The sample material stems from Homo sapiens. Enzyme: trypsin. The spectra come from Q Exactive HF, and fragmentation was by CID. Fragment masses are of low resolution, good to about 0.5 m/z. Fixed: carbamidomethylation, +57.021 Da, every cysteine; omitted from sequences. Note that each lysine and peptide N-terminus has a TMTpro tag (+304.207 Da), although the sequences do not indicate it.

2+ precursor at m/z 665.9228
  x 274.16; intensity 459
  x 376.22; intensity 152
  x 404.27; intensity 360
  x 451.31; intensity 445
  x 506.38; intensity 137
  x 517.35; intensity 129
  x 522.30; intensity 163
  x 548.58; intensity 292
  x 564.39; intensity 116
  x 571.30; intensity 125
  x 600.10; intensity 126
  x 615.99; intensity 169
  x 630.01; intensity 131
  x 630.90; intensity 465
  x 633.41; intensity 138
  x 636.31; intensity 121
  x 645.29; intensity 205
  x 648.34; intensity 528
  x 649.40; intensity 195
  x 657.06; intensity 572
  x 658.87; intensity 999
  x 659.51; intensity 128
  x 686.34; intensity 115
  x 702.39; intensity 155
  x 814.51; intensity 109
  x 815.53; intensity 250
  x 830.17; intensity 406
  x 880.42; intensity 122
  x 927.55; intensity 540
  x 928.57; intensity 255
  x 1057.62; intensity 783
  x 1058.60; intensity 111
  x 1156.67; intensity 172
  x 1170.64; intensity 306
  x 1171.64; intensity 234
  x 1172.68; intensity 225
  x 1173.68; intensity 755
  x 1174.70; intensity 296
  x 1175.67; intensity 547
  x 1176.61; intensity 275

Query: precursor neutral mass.
Neutral mass = 2 × (m/z − 1.00728) = 1329.831 Da.

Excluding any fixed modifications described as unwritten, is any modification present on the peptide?
No, there is none to report.

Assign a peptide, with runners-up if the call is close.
{"VLQGLIEVR": 0.99}

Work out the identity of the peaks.
274.16: y2; 686.34: y6; 814.51: y7; 927.55: y8; 404.27: b1; 517.35: b2; 645.29: b3; 702.39: b4; 815.53: b5; 1057.62: b7; 1156.67: b8; 376.22: a1; 657.06: parent-H2O^2; 1058.60: b7 isotope

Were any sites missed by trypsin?
Missed cleavages: none.

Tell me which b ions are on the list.
b1, b2, b3, b4, b5, b7 and b8.

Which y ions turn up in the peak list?
y2, y6, y7 and y8.

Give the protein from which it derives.
Integrator complex subunit 1 (INTS1, Q8N201), residues 1544 to 1552.